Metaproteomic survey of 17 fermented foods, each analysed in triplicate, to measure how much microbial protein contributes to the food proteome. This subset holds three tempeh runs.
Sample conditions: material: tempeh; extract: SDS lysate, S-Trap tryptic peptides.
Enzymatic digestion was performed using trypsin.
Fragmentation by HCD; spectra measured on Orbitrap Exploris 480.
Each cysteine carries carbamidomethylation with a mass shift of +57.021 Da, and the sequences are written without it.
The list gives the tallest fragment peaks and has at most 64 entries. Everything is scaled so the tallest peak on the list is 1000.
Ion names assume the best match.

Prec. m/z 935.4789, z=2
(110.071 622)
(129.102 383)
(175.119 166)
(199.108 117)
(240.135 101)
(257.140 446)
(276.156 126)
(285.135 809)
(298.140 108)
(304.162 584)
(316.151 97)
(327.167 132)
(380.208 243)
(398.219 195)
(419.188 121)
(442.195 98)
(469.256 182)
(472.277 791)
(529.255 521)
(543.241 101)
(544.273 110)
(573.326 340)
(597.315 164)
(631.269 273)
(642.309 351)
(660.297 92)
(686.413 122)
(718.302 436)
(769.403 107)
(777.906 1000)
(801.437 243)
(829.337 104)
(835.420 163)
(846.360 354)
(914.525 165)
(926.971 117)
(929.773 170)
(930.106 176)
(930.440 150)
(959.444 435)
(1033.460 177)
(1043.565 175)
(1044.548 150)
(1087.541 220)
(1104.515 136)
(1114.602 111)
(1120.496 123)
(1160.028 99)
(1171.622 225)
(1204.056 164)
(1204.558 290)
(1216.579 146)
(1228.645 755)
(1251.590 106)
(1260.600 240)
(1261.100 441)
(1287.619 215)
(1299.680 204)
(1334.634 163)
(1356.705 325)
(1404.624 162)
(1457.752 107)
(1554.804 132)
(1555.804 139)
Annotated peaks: 777.91 -> y16 2+ | 472.28 -> y4 | 1228.65 -> y12 | 129.10 -> y1-H2O | 642.31 -> b7 | 573.33 -> y5 | 1356.71 -> y14 | 801.44 -> y7 | 1171.62 -> y11 | 1299.68 -> y13 | 1043.57 -> y9 | 914.53 -> y8 | 835.42 -> y17 2+ | 1555.80 -> y16 isotope | 1554.80 -> y16 | 327.17 -> int(PTGA) | 276.16 -> y2 | 686.41 -> y6 | 926.97 -> prec-NH3 2+ | 1114.60 -> y10 | 298.14 -> b3-H2O | 1457.75 -> y15 | 316.15 -> b3
Likeliest peptide: VTDPTGAGGAEIDITPVEK, 99%
Modifications: none
Calculated mass: 1868.9367 Da
Matched intensity: 39%
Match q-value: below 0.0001
Precursor neutral mass: 1868.943 Da
Probably mixed in: HFLAQSFNTNEDIAEKLQSPDDER [z=3] - 175.12 -> y1 | 285.14 -> b2 | 304.16 -> y2 | 398.22 -> b3 | 419.19 -> y3 | 469.26 -> b4 | 597.32 -> b5 | 631.27 -> y5 | 718.30 -> y6 | 846.36 -> y7 | 959.44 -> y8 | 1087.54 -> y9 | 1216.58 -> y10 | 1287.62 -> y11 | 1404.62 -> b12